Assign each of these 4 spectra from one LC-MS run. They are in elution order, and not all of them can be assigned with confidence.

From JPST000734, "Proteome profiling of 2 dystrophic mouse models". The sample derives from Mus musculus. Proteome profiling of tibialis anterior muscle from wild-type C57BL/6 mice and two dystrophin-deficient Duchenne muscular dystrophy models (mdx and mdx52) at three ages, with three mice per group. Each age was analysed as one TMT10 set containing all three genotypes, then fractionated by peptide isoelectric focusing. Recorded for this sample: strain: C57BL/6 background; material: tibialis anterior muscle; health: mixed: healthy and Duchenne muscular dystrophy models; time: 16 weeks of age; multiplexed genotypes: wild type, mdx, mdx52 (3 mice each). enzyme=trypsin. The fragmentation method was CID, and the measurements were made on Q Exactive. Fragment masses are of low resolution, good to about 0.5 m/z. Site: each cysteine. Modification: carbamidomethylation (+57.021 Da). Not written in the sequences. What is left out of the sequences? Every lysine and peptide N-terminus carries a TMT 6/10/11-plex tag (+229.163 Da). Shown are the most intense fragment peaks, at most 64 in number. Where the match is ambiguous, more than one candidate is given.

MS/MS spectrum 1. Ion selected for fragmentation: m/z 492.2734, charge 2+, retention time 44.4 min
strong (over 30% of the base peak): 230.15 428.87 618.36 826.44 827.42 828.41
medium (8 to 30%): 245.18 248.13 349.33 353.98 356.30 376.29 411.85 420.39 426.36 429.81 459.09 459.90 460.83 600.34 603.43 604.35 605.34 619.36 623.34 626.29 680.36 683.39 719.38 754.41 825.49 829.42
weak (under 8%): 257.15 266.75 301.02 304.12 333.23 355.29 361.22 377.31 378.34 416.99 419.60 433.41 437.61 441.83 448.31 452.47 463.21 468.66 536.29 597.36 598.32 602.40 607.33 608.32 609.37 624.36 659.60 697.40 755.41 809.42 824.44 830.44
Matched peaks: no ion series assigned
Candidates, best first: unidentified

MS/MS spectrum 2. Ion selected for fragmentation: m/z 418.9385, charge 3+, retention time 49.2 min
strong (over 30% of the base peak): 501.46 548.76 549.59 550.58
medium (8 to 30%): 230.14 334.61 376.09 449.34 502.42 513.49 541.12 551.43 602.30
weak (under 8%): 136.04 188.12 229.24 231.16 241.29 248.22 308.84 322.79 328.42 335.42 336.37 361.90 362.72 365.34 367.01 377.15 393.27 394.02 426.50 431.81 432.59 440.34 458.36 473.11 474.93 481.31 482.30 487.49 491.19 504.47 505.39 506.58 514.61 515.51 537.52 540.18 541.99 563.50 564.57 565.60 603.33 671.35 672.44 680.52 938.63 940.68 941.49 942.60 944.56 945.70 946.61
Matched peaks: no ion series assigned
Candidates, best first: not identified

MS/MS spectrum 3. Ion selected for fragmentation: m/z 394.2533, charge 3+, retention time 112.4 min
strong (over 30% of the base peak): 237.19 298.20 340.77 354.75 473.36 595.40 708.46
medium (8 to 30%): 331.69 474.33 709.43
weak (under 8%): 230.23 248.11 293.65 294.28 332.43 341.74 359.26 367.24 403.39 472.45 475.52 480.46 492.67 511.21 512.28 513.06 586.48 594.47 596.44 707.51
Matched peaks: no ion series assigned
Candidates, best first: unassigned

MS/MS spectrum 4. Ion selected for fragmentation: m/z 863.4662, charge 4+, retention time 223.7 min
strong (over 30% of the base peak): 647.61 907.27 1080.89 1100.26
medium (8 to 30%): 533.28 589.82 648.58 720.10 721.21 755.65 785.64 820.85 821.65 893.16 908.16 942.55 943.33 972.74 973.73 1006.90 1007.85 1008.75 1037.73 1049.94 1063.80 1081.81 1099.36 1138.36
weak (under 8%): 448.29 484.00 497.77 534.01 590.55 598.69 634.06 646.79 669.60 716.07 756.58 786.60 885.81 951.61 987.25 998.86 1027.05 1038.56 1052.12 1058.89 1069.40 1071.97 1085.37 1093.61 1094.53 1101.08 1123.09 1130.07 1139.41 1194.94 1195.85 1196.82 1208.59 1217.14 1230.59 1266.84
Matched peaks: no ion series assigned
Candidates, best first: no peptide assigned